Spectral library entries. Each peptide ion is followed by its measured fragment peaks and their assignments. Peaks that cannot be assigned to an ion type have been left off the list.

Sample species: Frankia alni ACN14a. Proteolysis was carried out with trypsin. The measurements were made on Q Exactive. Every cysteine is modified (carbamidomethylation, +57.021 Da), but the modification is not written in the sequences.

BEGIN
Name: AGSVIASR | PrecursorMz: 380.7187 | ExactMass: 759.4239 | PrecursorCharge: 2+
m/z	I	Ion
60.045	94	Imm-S
72.081	250	Imm-V
86.097	224	Imm-L/I
101.071	156	a2
112.087	56	Imm-R-NH3
129.066	204	b2
175.119	351	y1
198.087	171	b3-H2O
216.098	160	b3
223.639	62	y4++
245.126	69	y2-NH3
262.151	87	y2
287.171	51	a4
297.156	116	b4-H2O
307.684	46	y6-H2O++
315.169	50	b4
316.162	47	y3-NH3
333.188	466	y3
336.196	65	y7-H2O++
446.272	999	y4
632.372	103	y6
689.394	58	y7
END
Confidence: 99%

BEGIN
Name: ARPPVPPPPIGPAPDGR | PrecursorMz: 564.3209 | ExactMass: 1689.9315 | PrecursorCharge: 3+
m/z	I	Ion
169.097	108	internal PA
175.119	324	y1
232.141	544	y2
309.689	404	b6++
358.216	999	b7++
406.742	685	b8++
444.222	248	y4
455.270	200	b9++
488.764	366	y10++
493.324	394	a5
515.256	119	y5
521.320	853	b5
537.290	187	y11++
585.812	154	y12++
612.311	315	y6
618.374	250	b6
669.331	630	y7
782.413	164	y8
879.469	629	y9
976.524	373	y10
1073.576	122	y11
END
Confidence: 90%